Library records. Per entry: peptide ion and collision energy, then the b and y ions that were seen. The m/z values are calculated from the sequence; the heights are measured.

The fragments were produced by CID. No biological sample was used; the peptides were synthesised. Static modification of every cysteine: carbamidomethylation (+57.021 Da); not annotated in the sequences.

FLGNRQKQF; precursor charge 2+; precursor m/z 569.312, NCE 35
166.086 20 <y1+>
261.160 70 <b2+>
294.145 90 <y2+>
294.666 10 <b5++>
318.181 10 <b3+>
410.725 20 <y6++>
422.240 80 <y3+>
422.743 90 <b7++>
432.224 10 <b4+>
439.236 270 <y7++>
486.772 999 <b8++>
495.778 340 <y8++>
550.298 30 <y4+>
588.325 50 <b5+>
706.399 30 <y5+>
716.384 90 <b6+>
820.442 20 <y6+>
844.479 539 <b7+>
877.464 270 <y7+>
972.537 20 <b8+>

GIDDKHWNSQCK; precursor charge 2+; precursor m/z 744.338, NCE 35
307.143 83 <y2+>
401.167 166 <b4+>
426.704 42 <b7++>
435.202 83 <y3+>
480.211 250 <y7++>
483.725 83 <b8++>
522.234 291 <y4+>
529.262 125 <b5+>
544.259 416 <y8++>
591.270 42 <b10++>
601.772 458 <y9++>
636.277 333 <y5+>
659.286 416 <y10++>
666.321 583 <b6+>
671.286 375 <b11++>
715.828 166 <y11++>
822.356 624 <y6+>
852.400 250 <b7+>
959.415 999 <y7+>
966.443 166 <b8+>
1053.475 83 <b9+>
1087.510 83 <y8+>
1181.533 166 <b10+>
1341.564 42 <b11+>

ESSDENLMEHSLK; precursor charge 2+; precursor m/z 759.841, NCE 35
260.197 13 <y2+>
347.229 93 <y3+>
372.689 13 <y6++>
419.141 27 <b4+>
429.231 27 <y7++>
484.288 200 <y4+>
486.253 67 <y8++>
548.183 27 <b5+>
550.774 133 <y9++>
586.730 40 <b10++>
608.287 107 <y10++>
613.330 293 <y5+>
630.246 40 <b11++>
651.803 333 <y11++>
662.226 306 <b6+>
686.788 186 <b12++>
695.319 320 <y12++>
744.371 360 <y6+>
775.310 27 <b7+>
857.455 999 <y7+>
906.351 40 <b8+>
971.498 253 <y8+>
1035.394 13 <b9+>
1100.541 146 <y9+>
1172.452 67 <b10+>
1215.567 40 <y10+>
1259.484 27 <b11+>
1302.599 40 <y11+>
1372.568 120 <b12+>

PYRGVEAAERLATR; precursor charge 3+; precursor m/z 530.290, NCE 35
175.119 150 <y1+>
209.116 10 <b3++>
261.123 40 <b2+>
276.167 50 <y2+>
287.161 50 <b5++>
308.698 270 <y5++>
347.204 120 <y3+>
351.682 60 <b6++>
373.219 80 <y6++>
387.201 120 <b7++>
408.738 100 <y7++>
417.224 120 <b3+>
422.719 80 <b8++>
444.257 999 <y8++>
460.288 300 <y4+>
474.246 60 <b4+>
487.241 60 <b9++>
508.778 100 <y9++>
558.312 60 <y10++>
565.291 160 <b10++>
573.314 80 <b5+>
586.823 420 <y11++>
616.389 40 <y5+>
621.833 40 <b11++>
657.352 240 <b12++>
664.873 30 <y12++>
702.357 559 <b6+>
707.875 330 <b13++>
745.432 40 <y6+>
746.405 30 <y13++>
773.394 120 <b7+>
816.469 150 <y7+>
844.431 80 <b8+>
973.474 120 <b9+>

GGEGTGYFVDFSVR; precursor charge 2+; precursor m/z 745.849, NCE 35
244.093 20 <b3+>
274.187 40 <y2+>
301.114 10 <b4+>
361.219 180 <y3+>
402.162 50 <b5+>
459.183 20 <b6+>
508.288 310 <y4+>
595.796 10 <y10++>
622.247 80 <b7+>
623.315 649 <y5+>
624.306 300 <y11++>
688.828 80 <y12++>
717.338 20 <y13++>
722.383 500 <y6+>
769.315 60 <b8+>
868.384 130 <b9+>
869.452 999 <y7+>
983.411 120 <b10+>
1032.515 310 <y8+>
1089.536 559 <y9+>
1130.479 90 <b11+>
1190.584 90 <y10+>
1217.511 30 <b12+>
1247.605 70 <y11+>
1316.579 30 <b13+>

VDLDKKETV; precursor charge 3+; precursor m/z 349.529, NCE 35
215.103 60 <b2+>
302.687 150 <y5++>
328.187 20 <b3+>
360.200 20 <y6++>
416.742 410 <y7++>
443.214 40 <b4+>
465.251 60 <b8++>
474.256 999 <y8++>